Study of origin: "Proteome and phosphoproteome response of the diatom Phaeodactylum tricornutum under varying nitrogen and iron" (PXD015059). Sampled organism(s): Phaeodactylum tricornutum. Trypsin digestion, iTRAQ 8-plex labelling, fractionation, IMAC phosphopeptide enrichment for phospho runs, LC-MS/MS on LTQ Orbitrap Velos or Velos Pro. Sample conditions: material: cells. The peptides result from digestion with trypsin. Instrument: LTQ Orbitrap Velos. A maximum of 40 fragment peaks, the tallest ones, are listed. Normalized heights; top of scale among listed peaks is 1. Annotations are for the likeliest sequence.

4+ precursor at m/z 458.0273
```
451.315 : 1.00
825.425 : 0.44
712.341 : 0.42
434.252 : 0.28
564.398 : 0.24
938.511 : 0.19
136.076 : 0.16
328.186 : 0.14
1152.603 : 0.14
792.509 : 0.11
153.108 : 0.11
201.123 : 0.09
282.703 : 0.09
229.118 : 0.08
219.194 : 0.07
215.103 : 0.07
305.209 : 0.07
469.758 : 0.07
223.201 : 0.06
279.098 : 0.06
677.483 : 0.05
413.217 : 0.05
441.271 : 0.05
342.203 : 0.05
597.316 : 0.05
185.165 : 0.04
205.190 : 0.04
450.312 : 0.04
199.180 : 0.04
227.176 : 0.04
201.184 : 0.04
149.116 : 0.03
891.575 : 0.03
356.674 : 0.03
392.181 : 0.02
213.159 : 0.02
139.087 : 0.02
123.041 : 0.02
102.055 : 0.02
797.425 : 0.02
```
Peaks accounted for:
451.315,y1
564.398,y2
282.703,y2²⁺
677.483,y3
792.509,y4
891.575,y5
434.252,b1
597.316,b2
712.341,b3
825.425,b4
938.511,b5
1152.603,b7
797.425,a4
185.165,int LV-CO
199.180,int LL-CO
201.123,int DL-CO
213.159,int LV
215.103,int VD
227.176,int LL
229.118,int DL
279.098,int YD
328.186,int LVD
342.203,int DLL
392.181,int YDL
441.271,int DLLV
102.055,imm E
136.076,imm Y
305.209,cleaved tag
Top candidate: [iTRAQ8plex]-EYDLLVDLIK[iTRAQ8plex] (confidence 99%)
Modified residues: an iTRAQ 8-plex tag on the N-terminus and an iTRAQ 8-plex tag on K10 | Monoisotopic mass: 1828.0807 Da | Share of listed intensity explained: 87% | Source protein: NAD-dependent epimerase/dehydratase domain-containing protein (PTTT1_LOCUS6303, A0A8J9S0J9) | Position in protein: 24-33 | Precursor neutral mass: 1828.080 Da